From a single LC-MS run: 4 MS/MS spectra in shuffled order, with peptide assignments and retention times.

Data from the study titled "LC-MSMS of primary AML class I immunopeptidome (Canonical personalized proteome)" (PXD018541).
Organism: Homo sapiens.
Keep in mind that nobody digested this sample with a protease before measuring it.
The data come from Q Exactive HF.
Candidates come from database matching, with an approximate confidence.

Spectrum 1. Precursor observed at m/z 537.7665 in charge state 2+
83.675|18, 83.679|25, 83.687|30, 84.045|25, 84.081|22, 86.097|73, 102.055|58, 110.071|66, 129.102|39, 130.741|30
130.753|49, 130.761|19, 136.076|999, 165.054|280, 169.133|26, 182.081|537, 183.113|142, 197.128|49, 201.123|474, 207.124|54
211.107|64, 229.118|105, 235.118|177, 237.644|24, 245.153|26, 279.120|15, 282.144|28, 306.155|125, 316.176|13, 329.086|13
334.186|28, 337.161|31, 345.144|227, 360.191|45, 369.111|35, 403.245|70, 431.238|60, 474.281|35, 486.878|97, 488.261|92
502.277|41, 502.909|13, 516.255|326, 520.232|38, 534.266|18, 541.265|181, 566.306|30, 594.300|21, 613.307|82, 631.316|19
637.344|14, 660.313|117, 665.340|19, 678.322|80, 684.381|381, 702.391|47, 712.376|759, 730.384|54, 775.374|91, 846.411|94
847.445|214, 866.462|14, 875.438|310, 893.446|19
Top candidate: EVAPHPVYY 99%
Fragment annotation: 182.081 y1 | 345.144 y2 | 541.265 y4 | 678.322 y5 | 775.374 y6 | 846.411 y7 | 229.118 b2 | 534.266 b5 | 631.316 b6 | 730.384 b7 | 893.446 b8 | 211.107 b2-H2O | 282.144 b3-H2O | 516.255 b5-H2O | 613.307 b6-H2O | 712.376 b7-H2O | 875.438 b8-H2O | 102.055 a1 | 201.123 a2 | 702.391 a7 | 169.133 internal PV-CO | 197.128 internal PV | 207.124 internal PH-CO | 235.118 internal PH | 306.155 internal APH | 334.186 internal HPV | 360.191 internal PVY | 431.238 internal PHPV | 594.300 internal PHPVY | 84.045 immonium E-H2O | 110.071 immonium H | 136.076 immonium Y
tR = 48.1 min

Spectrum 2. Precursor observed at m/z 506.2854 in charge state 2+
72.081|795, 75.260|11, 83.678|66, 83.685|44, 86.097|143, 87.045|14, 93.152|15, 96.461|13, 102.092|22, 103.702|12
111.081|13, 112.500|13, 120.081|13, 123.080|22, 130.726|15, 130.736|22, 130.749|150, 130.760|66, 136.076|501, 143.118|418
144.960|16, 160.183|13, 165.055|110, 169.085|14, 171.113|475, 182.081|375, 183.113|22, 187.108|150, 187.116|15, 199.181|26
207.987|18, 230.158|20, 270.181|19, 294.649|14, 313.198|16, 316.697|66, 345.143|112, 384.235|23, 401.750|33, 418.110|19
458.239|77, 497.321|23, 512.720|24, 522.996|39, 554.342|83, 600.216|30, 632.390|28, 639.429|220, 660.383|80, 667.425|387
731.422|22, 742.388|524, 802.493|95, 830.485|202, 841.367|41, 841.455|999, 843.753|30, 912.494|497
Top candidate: VAVGRALYY 99%
Fragment annotation: 182.081 y1 | 345.143 y2 | 742.388 y6 | 841.455 y7 | 912.494 y8 | 171.113 b2 | 270.181 b3 | 554.342 b6 | 667.425 b7 | 830.485 b8 | 143.118 a2 | 639.429 a7 | 802.493 a8 | 313.198 internal VGR | 384.235 internal AVGR | 72.081 immonium V | 86.097 immonium L/I | 136.076 immonium Y
tR = 59.7 min

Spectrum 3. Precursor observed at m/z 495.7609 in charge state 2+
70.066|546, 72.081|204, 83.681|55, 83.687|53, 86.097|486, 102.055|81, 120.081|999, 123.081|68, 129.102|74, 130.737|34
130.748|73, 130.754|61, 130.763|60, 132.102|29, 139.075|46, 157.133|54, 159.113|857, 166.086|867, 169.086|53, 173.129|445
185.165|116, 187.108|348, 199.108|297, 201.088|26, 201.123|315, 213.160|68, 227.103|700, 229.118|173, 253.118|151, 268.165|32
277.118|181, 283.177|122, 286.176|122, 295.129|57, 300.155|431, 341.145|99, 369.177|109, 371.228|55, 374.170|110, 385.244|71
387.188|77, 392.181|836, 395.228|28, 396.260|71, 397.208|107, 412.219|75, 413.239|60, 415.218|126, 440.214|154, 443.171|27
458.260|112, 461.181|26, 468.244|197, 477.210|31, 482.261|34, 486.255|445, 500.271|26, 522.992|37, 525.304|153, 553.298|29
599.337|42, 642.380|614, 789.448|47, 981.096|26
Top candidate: SVVEAIPEF 99%
Fragment annotation: 166.086 y1 | 295.129 y2 | 392.181 y3 | 187.108 b2 | 286.176 b3 | 415.218 b4 | 486.255 b5 | 599.337 b6 | 277.118 y2-H2O | 374.170 y3-H2O | 268.165 b3-H2O | 397.208 b4-H2O | 468.244 b5-H2O | 159.113 a2 | 458.260 a5 | 199.108 internal PE-CO | 201.088 internal EA | 201.123 internal VE-CO | 227.103 internal PE | 229.118 internal VE | 300.155 internal VEA | 413.239 internal VEAI | 70.066 immonium P | 72.081 immonium V | 86.097 immonium L/I | 102.055 immonium E | 120.081 immonium F
tR = 85.6 min

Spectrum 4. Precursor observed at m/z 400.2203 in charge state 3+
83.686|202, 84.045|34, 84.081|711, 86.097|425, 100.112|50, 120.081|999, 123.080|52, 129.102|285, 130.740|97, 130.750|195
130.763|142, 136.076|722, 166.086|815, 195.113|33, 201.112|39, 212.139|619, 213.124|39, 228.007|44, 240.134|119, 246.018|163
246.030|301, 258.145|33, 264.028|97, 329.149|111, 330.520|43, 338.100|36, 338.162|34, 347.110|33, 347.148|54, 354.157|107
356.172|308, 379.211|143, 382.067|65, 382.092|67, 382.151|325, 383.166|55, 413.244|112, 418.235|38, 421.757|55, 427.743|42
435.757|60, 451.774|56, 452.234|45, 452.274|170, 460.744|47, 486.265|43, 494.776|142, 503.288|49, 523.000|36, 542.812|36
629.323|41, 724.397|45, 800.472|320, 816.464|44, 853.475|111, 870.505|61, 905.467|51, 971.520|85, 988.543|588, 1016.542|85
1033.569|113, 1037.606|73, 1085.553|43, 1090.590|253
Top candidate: KEKQDKIYF 99%
Fragment annotation: 166.086 y1 | 329.149 y2 | 258.145 b2 | 629.323 b5 | 379.211 b6^2+ | 870.505 b7 | 435.757 b7^2+ | 1033.569 b8 | 240.134 b2-H2O | 853.475 b7-NH3 | 1016.542 b8-NH3 | 84.045 immonium E-H2O | 84.081 immonium K-NH3 | 86.097 immonium L/I | 120.081 immonium F | 136.076 immonium Y
tR = 45.3 min